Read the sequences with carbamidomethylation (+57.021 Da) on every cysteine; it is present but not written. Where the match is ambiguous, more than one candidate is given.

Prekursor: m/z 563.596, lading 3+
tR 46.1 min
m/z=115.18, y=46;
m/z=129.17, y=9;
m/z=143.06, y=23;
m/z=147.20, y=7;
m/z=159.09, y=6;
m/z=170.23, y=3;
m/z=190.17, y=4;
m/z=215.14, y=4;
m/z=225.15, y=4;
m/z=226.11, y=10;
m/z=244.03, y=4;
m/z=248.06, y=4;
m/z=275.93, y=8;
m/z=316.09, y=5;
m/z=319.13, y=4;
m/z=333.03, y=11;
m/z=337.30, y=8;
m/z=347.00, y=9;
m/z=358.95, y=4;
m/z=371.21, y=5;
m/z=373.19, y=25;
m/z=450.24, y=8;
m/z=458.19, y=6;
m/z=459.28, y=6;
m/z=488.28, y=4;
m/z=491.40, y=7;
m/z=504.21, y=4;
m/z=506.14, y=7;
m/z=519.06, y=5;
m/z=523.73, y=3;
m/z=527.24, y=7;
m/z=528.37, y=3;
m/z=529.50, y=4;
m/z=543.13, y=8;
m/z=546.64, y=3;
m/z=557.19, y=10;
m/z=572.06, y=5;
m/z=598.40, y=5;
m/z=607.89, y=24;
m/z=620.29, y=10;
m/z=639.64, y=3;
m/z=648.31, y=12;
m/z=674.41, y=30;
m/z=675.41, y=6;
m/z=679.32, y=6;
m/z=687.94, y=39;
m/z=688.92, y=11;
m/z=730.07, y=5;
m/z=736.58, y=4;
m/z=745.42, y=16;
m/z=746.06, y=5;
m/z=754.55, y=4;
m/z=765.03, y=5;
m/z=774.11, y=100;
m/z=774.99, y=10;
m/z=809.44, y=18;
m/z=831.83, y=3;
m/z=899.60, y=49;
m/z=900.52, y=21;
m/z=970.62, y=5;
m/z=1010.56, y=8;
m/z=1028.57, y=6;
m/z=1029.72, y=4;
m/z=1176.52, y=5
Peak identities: [(115.18, "a2"), (129.17, "y1-18"), (143.06, "b2"), (147.20, "y1"), (159.09, "W immonium"), (373.19, "y3"), (450.24, "y8^2"), (458.19, "b5-17"), (557.19, "b10^2"), (607.89, "y10^2"), (674.41, "y6"), (675.41, "y6 iso1"), (687.94, "y11^2"), (745.42, "y12^2"), (774.11, "y13^2"), (809.44, "y14^2"), (899.60, "y8"), (900.52, "y8 iso1"), (1010.56, "y9-18"), (1028.57, "y9"), (1029.72, "y9 iso1")]
Proposed peptides:
* AAGN[+0.9840]CWEPKPGFPEK 99%
Molecular formula: C76H109N19O23S
Matched intensity: 65%
Cleavages seen: 11 of 14
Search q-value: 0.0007
Stretches of unproven order: P8-K9, G11-F12, P13-E14

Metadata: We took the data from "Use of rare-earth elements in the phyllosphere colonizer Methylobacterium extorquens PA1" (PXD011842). Taxon: Methylorubrum extorquens PA1. Recorded for this sample: strain: PA1; material: bacterial cells. Digestion: trypsin. Spectra were acquired by HCD fragmentation; the instrument was Orbitrap Fusion. Fragments were measured at unit resolution, so match them within 0.5 m/z.